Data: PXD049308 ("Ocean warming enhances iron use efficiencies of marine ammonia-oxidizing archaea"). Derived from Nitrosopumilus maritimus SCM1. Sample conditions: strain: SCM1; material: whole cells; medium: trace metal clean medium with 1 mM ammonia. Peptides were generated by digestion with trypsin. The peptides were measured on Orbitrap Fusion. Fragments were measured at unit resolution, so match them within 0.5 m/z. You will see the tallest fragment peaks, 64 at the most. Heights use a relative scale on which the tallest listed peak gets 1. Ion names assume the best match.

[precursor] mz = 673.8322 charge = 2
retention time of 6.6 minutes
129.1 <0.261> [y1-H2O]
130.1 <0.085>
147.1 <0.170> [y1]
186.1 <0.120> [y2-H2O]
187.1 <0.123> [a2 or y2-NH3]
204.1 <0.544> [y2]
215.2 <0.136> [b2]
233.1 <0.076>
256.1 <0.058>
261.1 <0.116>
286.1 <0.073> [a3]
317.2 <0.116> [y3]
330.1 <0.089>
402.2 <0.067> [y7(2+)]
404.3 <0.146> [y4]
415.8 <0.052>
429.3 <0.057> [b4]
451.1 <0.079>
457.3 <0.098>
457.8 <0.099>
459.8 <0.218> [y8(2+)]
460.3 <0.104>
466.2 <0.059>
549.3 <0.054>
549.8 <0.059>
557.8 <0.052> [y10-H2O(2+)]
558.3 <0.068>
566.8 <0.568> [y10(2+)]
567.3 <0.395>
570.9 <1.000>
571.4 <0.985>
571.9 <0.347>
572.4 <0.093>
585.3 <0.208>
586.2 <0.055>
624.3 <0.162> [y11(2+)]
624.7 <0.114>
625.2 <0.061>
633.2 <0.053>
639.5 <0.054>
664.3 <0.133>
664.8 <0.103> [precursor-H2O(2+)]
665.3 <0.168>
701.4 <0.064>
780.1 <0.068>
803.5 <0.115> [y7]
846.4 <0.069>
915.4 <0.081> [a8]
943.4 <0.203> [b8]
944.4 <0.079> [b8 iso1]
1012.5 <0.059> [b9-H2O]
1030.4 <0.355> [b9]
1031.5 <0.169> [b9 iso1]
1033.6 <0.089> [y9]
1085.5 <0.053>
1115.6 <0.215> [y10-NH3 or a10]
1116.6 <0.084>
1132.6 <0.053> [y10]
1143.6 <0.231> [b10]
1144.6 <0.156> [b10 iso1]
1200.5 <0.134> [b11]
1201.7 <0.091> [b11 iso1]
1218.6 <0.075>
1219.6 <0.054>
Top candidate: VDVDDRNESIGK, probability 0.99
Modifications: none; Precursor mass error: +1.8 ppm; Explained intensity: 49%; Cleavages seen: 9 of 11; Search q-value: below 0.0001; Observed mass: 1345.650 Da